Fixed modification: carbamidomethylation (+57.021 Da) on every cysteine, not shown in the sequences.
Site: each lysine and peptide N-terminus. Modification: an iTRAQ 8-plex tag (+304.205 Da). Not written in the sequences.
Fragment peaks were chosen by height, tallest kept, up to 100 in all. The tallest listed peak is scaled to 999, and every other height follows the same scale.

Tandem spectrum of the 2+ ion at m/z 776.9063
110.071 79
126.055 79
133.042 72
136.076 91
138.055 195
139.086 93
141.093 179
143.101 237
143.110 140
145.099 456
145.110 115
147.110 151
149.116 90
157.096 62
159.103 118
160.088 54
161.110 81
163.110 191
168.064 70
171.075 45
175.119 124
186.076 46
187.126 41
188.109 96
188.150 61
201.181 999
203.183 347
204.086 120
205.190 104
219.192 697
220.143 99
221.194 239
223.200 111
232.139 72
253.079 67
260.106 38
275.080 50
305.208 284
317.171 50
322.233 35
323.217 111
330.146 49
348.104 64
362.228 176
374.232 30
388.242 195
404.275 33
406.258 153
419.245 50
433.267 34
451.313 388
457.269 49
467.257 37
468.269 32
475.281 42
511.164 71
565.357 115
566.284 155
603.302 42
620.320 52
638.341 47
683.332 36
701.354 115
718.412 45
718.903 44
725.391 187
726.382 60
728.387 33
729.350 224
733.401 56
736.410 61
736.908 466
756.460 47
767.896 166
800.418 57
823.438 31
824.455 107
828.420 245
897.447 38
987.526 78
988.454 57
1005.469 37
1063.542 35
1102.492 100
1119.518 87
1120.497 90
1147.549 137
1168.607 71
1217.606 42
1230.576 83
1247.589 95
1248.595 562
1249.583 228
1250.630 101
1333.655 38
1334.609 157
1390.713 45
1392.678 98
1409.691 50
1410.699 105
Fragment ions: y(1) +K at 451.313, y(2) +N at 565.357, y(3) +C at 725.391, y(4) +V at 824.455, y(5) +Y at 987.526, y(6) +C at 1147.549, b(1) +T at 406.258, b(2) +C at 566.284, b(3) +Y at 729.350, b(4) +V at 828.420, b(5) +C at 988.454, b(6) +N at 1102.492, a(3) at 701.354, parent-H2O^2 at 767.896, immonium C(cam) at 133.042, immonium Y at 136.076, tag ion at 305.208
ID: TCYVCNK
Confidence: secure
Modifications: only the fixed ones; Chemical formula: C52[13C]14H109N17[15N]2O19S2; Precursor error: -1.2 ppm; Protein: Putative E3 ubiquitin ligase (C7M84_008052, A0A3R7SSU7)

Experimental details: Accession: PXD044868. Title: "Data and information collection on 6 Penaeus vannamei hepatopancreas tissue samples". Source organism: Penaeus vannamei. Experimental condition: material: hepatopancreas; treatment: white spot syndrome virus infection; time: 12 h post infection. Proteolytic enzyme: trypsin. These spectra were measured on Q Exactive HF.